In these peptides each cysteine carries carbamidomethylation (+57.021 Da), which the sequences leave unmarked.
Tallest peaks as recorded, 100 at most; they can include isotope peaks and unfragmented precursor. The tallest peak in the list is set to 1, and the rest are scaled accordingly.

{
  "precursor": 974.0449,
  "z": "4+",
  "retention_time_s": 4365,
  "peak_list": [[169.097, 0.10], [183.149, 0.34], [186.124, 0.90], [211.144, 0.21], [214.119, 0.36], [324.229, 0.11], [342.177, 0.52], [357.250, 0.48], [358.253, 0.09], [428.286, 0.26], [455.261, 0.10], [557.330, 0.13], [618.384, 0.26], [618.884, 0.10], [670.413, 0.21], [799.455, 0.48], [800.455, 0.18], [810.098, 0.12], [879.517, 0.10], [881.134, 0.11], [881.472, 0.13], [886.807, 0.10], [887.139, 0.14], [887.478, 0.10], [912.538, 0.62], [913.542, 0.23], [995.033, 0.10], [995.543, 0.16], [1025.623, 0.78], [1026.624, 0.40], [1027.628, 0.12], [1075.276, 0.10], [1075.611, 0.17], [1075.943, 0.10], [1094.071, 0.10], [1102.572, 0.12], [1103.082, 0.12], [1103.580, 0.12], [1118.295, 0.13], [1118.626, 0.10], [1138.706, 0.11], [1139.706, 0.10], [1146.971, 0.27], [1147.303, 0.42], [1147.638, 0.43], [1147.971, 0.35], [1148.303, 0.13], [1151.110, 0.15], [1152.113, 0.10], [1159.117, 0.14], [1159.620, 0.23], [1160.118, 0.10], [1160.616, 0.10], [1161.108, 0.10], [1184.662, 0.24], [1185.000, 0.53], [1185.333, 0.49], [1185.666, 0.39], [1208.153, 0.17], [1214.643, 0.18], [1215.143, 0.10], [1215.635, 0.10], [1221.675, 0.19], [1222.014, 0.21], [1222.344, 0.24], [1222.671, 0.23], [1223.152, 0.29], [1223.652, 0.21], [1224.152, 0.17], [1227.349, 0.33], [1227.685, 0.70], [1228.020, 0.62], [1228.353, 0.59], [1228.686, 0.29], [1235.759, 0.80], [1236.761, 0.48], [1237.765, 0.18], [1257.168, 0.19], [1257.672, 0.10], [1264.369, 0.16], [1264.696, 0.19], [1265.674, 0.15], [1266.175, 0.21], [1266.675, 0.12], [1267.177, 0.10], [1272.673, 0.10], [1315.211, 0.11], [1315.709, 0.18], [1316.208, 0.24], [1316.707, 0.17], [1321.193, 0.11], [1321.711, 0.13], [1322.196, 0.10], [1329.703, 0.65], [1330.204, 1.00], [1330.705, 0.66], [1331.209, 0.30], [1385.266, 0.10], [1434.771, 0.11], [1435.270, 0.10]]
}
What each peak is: {"169.097": "int(AP)", "183.149": "int(PI-CO)", "186.124": "a(2)", "211.144": "int(PI)", "214.119": "b(2)", "324.229": "int(PIL)", "342.177": "b(3)", "357.250": "y(3)", "358.253": "y(3) isotope", "428.286": "y(4)", "455.261": "b(4)", "557.330": "y(5)", "618.384": "y(11)²⁺", "618.884": "y(11)²⁺ isotope", "670.413": "y(6)", "799.455": "y(7)", "800.455": "y(7) isotope", "886.807": "b(23)³⁺", "887.139": "b(23)³⁺ isotope", "887.478": "b(23)³⁺ 2nd isotope", "912.538": "y(8)", "913.542": "y(8) isotope", "1025.623": "y(9)", "1026.624": "y(9) isotope", "1027.628": "y(9) 2nd isotope", "1138.706": "y(10)", "1139.706": "y(10) isotope", "1146.971": "y(30)³⁺", "1147.303": "y(30)³⁺ isotope", "1147.638": "y(30)³⁺ 2nd isotope", "1147.971": "y(30)³⁺ 3rd isotope", "1184.662": "y(31)³⁺", "1185.000": "y(31)³⁺ isotope", "1185.333": "y(31)³⁺ 2nd isotope", "1185.666": "y(31)³⁺ 3rd isotope", "1227.349": "y(32)³⁺", "1227.685": "y(32)³⁺ isotope", "1228.020": "y(32)³⁺ 2nd isotope", "1228.353": "y(32)³⁺ 3rd isotope", "1235.759": "y(11)", "1236.761": "y(11) isotope", "1237.765": "y(11) 2nd isotope", "1257.168": "b(22)-NH3²⁺", "1257.672": "b(22)-NH3²⁺ isotope", "1265.674": "b(22)²⁺", "1266.175": "b(22)²⁺ isotope", "1266.675": "b(22)²⁺ 2nd isotope", "1267.177": "b(22)²⁺ 3rd isotope", "1329.703": "b(23)²⁺", "1330.204": "b(23)²⁺ isotope", "1330.705": "b(23)²⁺ 2nd isotope", "1331.209": "b(23)²⁺ 3rd isotope", "1434.771": "b(25)²⁺", "1435.270": "b(25)²⁺ isotope"}
Best match: NVQLSEGEIRGLCLKSREIFLSQPILLELEAPLK [probable, 90%]
Modifications: only the fixed ones | Calculated mass: 3892.1496 Da | Precursor error: +0.2 ppm | Backbone bonds with an ion: 13 of 33 | Protein: Serine/threonine-protein phosphatase alpha-2 isoform (Pp1-87B, P12982) | Residues: 25-58 | Species: Drosophila melanogaster | Measured neutral mass: 3892.150 Da | Order not shown by the fragments: N1-V2, S5-S22, P32-K34

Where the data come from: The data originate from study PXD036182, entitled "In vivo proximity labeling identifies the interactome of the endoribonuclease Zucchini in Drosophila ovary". The specimen is from Drosophila melanogaster. Recorded for this sample: material: ovary; extract: streptavidin-enriched biotinylated peptides. The enzyme used for digestion was trypsin. How were the spectra acquired? On Orbitrap Eclipse, using HCD.